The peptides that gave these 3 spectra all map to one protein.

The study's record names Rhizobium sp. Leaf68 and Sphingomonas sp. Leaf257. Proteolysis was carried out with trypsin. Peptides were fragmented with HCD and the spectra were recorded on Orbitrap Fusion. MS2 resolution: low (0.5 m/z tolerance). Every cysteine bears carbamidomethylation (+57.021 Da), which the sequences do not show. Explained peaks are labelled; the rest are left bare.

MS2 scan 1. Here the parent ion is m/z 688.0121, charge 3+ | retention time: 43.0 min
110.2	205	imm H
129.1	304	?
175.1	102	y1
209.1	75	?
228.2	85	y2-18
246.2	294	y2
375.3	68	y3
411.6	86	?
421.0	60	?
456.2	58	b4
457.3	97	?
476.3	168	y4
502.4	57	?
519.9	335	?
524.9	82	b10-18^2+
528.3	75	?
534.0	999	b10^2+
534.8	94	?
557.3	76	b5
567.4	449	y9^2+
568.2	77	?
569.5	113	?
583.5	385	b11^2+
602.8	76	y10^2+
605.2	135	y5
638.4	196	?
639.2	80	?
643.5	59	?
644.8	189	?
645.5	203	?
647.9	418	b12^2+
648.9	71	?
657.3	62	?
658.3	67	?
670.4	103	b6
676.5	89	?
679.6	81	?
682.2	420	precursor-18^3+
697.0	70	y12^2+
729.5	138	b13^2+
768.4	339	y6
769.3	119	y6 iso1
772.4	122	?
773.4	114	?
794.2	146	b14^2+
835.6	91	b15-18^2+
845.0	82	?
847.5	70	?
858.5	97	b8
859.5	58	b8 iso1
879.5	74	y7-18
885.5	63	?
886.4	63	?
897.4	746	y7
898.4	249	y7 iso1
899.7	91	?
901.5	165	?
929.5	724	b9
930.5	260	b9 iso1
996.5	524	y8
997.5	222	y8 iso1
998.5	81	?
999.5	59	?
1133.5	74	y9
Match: ERGITISTAHVEYETEAR - 0.99

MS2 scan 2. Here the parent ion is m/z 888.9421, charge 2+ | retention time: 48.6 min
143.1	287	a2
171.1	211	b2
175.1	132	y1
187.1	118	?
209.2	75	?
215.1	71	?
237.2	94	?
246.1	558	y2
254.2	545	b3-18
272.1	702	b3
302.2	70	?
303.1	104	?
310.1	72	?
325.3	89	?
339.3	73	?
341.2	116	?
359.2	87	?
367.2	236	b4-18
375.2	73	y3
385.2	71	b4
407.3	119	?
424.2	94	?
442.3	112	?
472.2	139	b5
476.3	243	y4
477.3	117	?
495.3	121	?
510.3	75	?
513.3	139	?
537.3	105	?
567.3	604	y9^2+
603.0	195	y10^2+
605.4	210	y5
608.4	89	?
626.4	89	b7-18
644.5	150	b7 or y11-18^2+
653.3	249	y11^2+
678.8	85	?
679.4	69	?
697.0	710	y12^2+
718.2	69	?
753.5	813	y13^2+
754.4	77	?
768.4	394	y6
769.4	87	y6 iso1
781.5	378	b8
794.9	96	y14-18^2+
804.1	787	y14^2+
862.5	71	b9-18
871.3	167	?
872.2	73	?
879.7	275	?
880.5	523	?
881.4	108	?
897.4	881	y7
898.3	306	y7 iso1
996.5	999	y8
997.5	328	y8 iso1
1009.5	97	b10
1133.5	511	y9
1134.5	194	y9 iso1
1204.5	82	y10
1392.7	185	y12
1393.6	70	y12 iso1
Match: GITISTAHVEYETEAR - 0.99

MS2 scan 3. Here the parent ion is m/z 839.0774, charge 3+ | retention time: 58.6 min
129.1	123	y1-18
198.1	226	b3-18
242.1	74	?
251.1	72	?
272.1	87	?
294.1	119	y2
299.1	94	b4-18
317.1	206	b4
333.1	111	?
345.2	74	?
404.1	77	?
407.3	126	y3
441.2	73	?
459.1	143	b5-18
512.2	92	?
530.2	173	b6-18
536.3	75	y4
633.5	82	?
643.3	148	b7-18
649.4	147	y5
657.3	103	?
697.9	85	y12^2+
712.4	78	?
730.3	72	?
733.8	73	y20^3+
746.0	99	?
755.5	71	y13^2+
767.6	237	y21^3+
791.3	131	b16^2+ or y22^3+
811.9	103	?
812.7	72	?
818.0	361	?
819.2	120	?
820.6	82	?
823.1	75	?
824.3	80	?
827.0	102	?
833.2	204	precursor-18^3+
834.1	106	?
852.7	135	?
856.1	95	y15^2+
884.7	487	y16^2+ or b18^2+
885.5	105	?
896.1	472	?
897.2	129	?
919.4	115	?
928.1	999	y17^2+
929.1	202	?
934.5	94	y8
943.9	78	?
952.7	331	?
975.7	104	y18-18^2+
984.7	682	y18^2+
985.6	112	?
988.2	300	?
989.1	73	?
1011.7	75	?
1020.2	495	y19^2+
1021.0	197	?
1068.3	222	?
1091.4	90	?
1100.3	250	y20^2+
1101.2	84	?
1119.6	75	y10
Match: GSATCALSGSNDKFGKDAVLELM[+15.9949]K - 0.99

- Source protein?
  Elongation factor Tu (tuf, A0A147J9N6, Sphingomonas sanguinis).

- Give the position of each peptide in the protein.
  ERGITISTAHVEYETEAR (59-76), GITISTAHVEYETEAR (61-76), GSATCALSGSNDKFGKDAVLELMK (174-197).

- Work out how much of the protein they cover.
  Coverage 11% (42/397 residues).